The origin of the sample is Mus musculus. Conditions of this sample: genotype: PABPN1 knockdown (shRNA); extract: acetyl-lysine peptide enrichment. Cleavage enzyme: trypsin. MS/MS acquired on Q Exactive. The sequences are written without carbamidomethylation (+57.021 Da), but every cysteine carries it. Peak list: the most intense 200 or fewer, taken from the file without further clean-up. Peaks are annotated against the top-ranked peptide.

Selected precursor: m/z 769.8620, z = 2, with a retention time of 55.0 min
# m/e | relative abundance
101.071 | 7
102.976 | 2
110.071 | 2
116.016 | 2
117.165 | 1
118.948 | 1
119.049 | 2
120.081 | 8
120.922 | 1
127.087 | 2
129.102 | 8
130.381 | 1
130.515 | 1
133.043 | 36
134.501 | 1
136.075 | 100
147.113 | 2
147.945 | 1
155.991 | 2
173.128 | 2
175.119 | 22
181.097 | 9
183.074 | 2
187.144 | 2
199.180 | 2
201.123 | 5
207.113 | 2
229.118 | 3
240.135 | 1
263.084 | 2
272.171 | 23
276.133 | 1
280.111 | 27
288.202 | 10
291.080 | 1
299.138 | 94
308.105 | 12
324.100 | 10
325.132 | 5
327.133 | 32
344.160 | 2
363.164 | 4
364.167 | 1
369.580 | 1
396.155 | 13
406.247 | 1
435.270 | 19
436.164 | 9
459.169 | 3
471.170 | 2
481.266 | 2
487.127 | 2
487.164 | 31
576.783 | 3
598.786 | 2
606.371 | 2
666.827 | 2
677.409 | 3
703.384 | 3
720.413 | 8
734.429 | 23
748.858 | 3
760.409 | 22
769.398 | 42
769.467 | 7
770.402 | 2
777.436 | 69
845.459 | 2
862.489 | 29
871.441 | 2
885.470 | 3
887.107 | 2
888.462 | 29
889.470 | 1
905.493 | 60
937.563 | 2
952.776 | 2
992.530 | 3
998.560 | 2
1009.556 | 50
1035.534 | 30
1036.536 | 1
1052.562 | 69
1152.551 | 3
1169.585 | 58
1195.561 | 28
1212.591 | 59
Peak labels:
175.12 y1 +R
288.20 y2 +L
435.27 y3 +F
606.37 y4 +K(+43.01)
720.41 y5 +N
777.44 y6 +G
905.49 y7 +Q
1052.56 y8 +F
1212.59 y9 +C
327.13 b2 +YY
487.16 b3 +C
703.38 y5-NH3
760.41 y6-NH3
888.46 y7-NH3
1035.53 y8-NH3
1195.56 y9-NH3
299.14 a2
459.17 a3
276.13 internal FQ
280.11 internal CF-CO
308.11 internal CF
324.10 internal YC
436.16 internal CFQ
471.17 internal YCF
101.07 Imm-Q
120.08 Imm-F
133.04 Imm-C(cam)
136.08 Imm-Y
889.47 y7-NH3+i
1036.54 y8-NH3+i
Rank 1: YYCFQGNK(+43.01)FLR (90%)
Formula: C71H99N19O18S
Calculated mass: 1537.7136 Da
Matched intensity: 69%
Observed mass: 1537.709 Da